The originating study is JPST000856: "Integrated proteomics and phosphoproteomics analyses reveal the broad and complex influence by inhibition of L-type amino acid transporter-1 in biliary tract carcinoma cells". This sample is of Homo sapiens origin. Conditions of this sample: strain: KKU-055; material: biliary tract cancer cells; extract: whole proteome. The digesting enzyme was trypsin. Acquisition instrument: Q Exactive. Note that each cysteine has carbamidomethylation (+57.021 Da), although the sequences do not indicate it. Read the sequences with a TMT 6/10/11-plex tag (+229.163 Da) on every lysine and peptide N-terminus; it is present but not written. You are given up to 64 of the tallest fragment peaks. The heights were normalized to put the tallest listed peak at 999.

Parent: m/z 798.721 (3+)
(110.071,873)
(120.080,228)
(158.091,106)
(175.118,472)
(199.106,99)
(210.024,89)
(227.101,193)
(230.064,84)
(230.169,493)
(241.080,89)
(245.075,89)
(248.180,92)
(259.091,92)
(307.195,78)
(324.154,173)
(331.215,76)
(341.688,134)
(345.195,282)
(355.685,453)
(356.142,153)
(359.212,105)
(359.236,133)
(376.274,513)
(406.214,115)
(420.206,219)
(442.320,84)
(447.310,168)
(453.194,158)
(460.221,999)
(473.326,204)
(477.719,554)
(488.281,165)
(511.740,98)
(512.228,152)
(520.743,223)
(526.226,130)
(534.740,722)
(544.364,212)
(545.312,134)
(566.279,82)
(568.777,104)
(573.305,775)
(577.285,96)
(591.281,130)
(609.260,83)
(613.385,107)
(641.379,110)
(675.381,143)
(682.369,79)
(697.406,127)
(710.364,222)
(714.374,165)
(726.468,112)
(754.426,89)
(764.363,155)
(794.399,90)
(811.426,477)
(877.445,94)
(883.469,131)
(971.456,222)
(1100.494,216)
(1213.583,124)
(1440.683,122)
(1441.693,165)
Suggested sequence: N(+0.98)DIHEDNLLECPPEELAR
Estimated probability: 99%
PTMs: deamidation on N1; Elemental formula: C98[13C]4H161N26[15N]O37S; Calculated monoisotopic mass: 2393.1372 Da; Explained intensity: 69%; Bonds covered: 15 of 17; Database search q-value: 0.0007; Protein: Helicase-like transcription factor (HLTF, Q14527); Protein's organism: Homo sapiens; Observed mass: 2393.141 Da
Assignments: 175.118 [y1+], 359.236 [y3+], 488.281 [y4+], 714.374 [y6+], 811.426 [y7+], 406.214 [y7++], 971.456 [y8+], 1100.494 [y9+], 1213.583 [y10+], 345.195 [b1+], 460.221 [b2+], 573.305 [b3+], 710.364 [b4+], 355.685 [b4++], 420.206 [b5++], 477.719 [b6++], 534.740 [b7++], 591.281 [b8++], 158.091 [y1-NH3+], 794.399 [y7-NH3+], 526.226 [b7-NH3++], 545.312 [a3+], 682.369 [a4+], 199.106 [internal PE-CO], 227.101 [internal PE], 241.080 [internal EE-H2O], 245.075 [internal ED], 259.091 [internal EE], 324.154 [internal PPE], 356.142 [internal PEE], 453.194 [internal PPEE], 566.279 [internal PPEEL], 110.071 [immonium H], 230.169 [intact tag]